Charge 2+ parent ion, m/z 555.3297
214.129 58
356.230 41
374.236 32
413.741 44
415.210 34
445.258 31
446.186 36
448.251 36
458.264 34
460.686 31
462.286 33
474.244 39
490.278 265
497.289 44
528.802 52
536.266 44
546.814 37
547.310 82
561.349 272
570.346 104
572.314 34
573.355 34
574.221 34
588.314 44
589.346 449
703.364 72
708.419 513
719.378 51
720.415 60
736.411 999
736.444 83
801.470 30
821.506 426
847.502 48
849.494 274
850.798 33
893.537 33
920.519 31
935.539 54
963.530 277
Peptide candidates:
1. [Carbamidomethyl]-RYLVFINK (0.70)
Fragment matches: 374.236 y3, 214.129 b1, 490.278 b3, 589.346 b4, 736.411 b5, 849.494 b6, 963.530 b7, 356.230 y3-H2O, 572.314 b4-NH3, 719.378 b5-NH3, 462.286 a3, 561.349 a4, 708.419 a5, 935.539 a7, 546.814 parent-NH3²⁺

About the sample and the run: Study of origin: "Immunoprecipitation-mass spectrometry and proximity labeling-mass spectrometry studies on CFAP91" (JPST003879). Species: Mus musculus. Sample conditions: method: nanoLC-MS/MS, timsTOF Pro. The digestion used trypsin.